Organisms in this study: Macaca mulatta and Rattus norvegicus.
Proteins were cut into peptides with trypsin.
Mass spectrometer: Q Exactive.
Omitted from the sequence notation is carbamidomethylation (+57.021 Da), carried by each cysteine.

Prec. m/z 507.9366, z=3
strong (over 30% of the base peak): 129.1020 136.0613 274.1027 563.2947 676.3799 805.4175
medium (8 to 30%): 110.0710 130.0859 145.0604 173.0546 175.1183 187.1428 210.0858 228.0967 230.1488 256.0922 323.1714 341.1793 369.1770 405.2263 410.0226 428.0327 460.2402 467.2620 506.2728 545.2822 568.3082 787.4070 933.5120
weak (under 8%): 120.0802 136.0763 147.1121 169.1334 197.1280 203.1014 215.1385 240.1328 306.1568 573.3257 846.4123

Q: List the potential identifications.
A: DGTITTKELGTVMR (confidence 99%)

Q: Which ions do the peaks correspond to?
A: 175.1183 = y1+, 306.1568 = y2+, 405.2263 = y3+, 506.2728 = y4+, 563.2947 = y5+, 676.3799 = y6+, 805.4175 = y7+, 933.5120 = y8+, 467.2620 = y8++, 568.3082 = y10++, 173.0546 = b2+, 274.1027 = b3+, 846.4123 = b8+, 545.2822 = y5-H2O+, 787.4070 = y7-H2O+, 256.0922 = b3-H2O+, 369.1770 = b4-H2O+, 145.0604 = a2+, 187.1428 = internal-TI-CO, 197.1280 = internal-TI-H2O, 203.1014 = internal-TT, 215.1385 = internal-TI, 230.1488 = internal-TK, 460.2402 = internal-TTKE

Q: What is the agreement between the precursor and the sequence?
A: With a calculated m/z of 507.9362, the error comes to +0.7 ppm.

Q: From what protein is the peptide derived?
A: Calmodulin-1 (Calm1, P0DP29, Rattus norvegicus), residues 25 to 38 (shared; other genes: 8).

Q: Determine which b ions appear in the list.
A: b2, b3 and b8.

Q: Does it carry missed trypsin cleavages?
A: 1, located after K7.